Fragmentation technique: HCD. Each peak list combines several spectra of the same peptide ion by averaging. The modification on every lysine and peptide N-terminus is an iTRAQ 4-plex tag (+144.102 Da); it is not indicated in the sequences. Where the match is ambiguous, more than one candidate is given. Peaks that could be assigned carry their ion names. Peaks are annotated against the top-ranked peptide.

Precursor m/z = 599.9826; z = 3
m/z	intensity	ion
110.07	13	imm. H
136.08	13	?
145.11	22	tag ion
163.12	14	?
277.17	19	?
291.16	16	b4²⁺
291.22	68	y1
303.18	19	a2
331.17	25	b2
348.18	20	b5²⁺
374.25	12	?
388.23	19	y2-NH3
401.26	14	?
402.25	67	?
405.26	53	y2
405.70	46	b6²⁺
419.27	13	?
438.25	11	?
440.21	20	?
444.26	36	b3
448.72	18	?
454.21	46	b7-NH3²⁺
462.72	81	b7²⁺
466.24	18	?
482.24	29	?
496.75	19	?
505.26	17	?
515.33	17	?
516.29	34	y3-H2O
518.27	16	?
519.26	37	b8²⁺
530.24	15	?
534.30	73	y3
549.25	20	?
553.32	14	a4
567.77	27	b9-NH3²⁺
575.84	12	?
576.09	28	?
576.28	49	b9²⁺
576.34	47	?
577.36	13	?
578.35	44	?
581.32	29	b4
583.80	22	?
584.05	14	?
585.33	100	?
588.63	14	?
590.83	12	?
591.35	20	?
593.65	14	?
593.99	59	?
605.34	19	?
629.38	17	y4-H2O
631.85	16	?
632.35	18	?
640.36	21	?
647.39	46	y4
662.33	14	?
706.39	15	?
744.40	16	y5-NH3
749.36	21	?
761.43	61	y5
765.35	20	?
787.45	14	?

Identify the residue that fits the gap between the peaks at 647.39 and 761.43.
The spacing of 114.04 matches asparagine (N), whose residue mass is 114.04.

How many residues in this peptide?
13 residues long.

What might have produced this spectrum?
GELHNDNINLENK (99%)